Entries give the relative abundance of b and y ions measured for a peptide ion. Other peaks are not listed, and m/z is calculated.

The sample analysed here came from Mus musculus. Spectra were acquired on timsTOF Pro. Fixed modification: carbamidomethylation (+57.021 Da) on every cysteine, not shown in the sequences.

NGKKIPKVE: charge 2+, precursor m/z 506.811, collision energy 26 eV
428.262	100	b4
472.277	43	y4
541.346	98	b5
585.361	45	y5
638.398	43	b6
713.456	92	y6
766.493	47	b7
841.551	59	y7
898.572	40	y8

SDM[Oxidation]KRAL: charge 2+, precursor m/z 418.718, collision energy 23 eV
350.102	33	b3
359.240	54	y3
487.335	100	y4
634.298	16	b5
634.370	61	y5
705.335	28	b6
749.397	16	y6

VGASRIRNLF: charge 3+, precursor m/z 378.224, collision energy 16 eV
453.269	6	y7 2+
484.293	7	b9 2+
488.788	24	y8 2+
517.299	100	y9 2+
549.314	5	y4
662.398	4	y5

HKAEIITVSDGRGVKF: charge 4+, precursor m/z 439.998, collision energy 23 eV
332.200	21	y6 2+
346.708	93	b6 2+
433.230	100	y8 2+
466.241	46	b4
482.764	68	y9 2+
533.288	53	y10 2+
547.796	95	b10 2+
579.325	58	b5
589.830	57	y11 2+
606.372	7	y5
646.372	21	y12 2+
663.394	38	y6
692.409	29	b6
732.402	41	b14 2+
778.421	18	y7
793.457	26	b7
865.453	36	y8
892.525	32	b8
964.521	7	y9
1065.569	26	y10

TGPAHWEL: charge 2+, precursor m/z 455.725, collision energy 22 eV
447.224	89	y3
584.283	86	y4
650.305	100	b6
655.320	45	y5
752.373	66	y6
779.347	83	b7
809.394	82	y7

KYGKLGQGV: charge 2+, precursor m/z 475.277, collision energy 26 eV
349.187	32	b3
360.188	6	y4
473.272	26	y5
477.282	9	b4
590.366	18	b5
601.367	12	y6
647.388	11	b6
658.388	83	y7
775.446	18	b7
821.452	100	y8
832.468	9	b8

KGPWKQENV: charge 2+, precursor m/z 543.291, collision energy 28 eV
361.172	23	y3
469.256	64	b4
489.230	47	y4
597.351	59	b5
617.325	45	y5
725.409	18	b6
803.405	19	y6
854.452	100	b7
900.457	43	y7
957.479	53	y8
968.495	31	b8

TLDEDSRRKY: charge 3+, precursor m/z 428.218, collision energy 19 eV
330.166	6	b3
355.209	11	y5 2+
412.722	6	y6 2+
459.209	10	b4
477.244	9	y7 2+
487.239	9	b8 2+
534.757	100	y8 2+
574.235	5	b5
591.299	31	y9 2+

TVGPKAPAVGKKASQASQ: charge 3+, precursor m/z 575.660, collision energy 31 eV
326.195	51	b7 2+
361.713	91	b8 2+
452.746	74	y9 2+
483.293	87	b5
554.330	71	b6
567.853	100	b12 2+
586.325	93	y12 2+
603.372	9	b13 2+
621.844	57	y13 2+
646.888	87	b14 2+
710.917	54	b15 2+
719.368	51	y7
722.420	60	b8
734.418	47	y15 2+
746.436	47	b16 2+
762.928	75	y16 2+
789.952	66	b17 2+
812.462	71	y17 2+
821.488	72	b9
847.463	76	y8
878.509	94	b10
904.485	20	y9
1006.604	37	b11
1074.590	59	y11

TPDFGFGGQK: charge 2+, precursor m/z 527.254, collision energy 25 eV
314.135	70	b3
332.193	12	y3
389.214	42	y4
461.203	32	b4
518.225	18	b5
536.283	35	y5
593.304	100	y6
665.293	27	b6
722.314	51	b7
740.373	45	y7
779.336	32	b8
855.400	53	y8
907.394	21	b9
952.452	38	y9

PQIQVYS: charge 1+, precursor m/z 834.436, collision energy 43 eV
339.203	29	b3
368.182	7	y3
467.261	68	b4
496.240	15	y4
566.330	100	b5
609.324	13	y5
729.393	36	b6
737.383	5	y6

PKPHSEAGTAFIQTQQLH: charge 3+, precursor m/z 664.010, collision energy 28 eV
313.666	52	y5 2+
397.219	19	y3
402.704	37	b8 2+
434.238	73	y7 2+
453.227	30	b9 2+
488.746	87	b10 2+
507.772	52	y8 2+
525.278	39	y4
562.280	76	b11 2+
618.822	100	b12 2+
626.326	76	y5
682.852	62	b13 2+
733.375	31	b14 2+
747.378	22	b7
754.384	74	y6
797.405	33	b15 2+
804.400	22	b8
867.468	38	y7
882.937	13	y16 2+
905.448	16	b9
917.976	6	b17 2+
976.485	29	b10
1014.537	38	y8
1085.574	38	y9

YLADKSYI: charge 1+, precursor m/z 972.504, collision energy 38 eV
463.219	57	b4
510.292	51	y4
591.314	73	b5
625.319	48	y5
678.346	72	b6
696.356	62	y6
809.440	49	y7
841.409	100	b7

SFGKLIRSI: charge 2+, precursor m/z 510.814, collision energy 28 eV
375.235	30	y3
420.224	47	b4
488.319	61	y4
533.308	21	b5
601.403	79	y5
646.392	24	b6
729.498	33	y6
786.520	100	y7
889.525	15	b8
933.588	31	y8